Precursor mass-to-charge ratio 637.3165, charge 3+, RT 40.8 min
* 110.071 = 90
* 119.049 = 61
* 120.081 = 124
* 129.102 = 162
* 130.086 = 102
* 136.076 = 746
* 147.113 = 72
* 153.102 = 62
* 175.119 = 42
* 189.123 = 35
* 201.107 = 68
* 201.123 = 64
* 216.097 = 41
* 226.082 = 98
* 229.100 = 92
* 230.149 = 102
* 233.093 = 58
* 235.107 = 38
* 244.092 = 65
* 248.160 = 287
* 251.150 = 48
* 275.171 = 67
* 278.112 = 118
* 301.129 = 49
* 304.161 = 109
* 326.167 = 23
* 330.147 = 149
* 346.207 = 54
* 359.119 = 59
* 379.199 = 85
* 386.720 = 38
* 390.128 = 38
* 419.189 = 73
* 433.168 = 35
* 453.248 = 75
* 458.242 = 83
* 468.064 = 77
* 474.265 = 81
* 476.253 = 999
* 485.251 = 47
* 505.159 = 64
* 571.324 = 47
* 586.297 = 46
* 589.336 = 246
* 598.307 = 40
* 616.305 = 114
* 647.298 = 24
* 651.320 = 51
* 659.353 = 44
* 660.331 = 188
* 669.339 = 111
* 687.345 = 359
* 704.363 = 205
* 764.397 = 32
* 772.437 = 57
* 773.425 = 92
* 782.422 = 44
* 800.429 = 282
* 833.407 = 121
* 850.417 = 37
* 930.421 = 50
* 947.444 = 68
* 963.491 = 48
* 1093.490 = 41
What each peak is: {"147.113": "y(1)", "248.160": "y(2)", "379.199": "y(3)", "476.253": "y(4)", "589.336": "y(5)", "704.363": "y(6)", "833.407": "y(7)", "947.444": "y(8)", "453.248": "b(4)", "616.305": "b(5)", "687.345": "b(6)", "800.429": "b(7)", "963.491": "b(8)", "129.102": "y(1)-H2O", "130.086": "y(1)-NH3", "230.149": "y(2)-H2O", "458.242": "y(4)-H2O", "571.324": "y(5)-H2O", "930.421": "y(8)-NH3", "1093.490": "y(9)-NH3", "669.339": "b(6)-H2O", "782.422": "b(7)-H2O", "659.353": "a(6)", "772.437": "a(7)", "201.107": "int PM-CO", "216.097": "int NE-CO", "226.082": "int NE-H2O", "229.100": "int PM", "233.093": "int MT", "235.107": "int YA", "244.092": "int NE", "251.150": "int LH", "278.112": "int YN", "301.129": "int HY", "330.147": "int PMT", "359.119": "int NED", "485.251": "int LHYA", "110.071": "imm(H)", "136.076": "imm(Y)"}
Best hit: TTLHYAIYNEDIPMTK
Reliability: 0.99
Alternative assignments: none
Modified residues: none | Chemical formula: C86H132N20O27S | Theoretical neutral mass: 1908.9292 Da | Species: Homo sapiens | Residues the ladder does not order: T1-H4

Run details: Derived from Homo sapiens. Fragmented using HCD.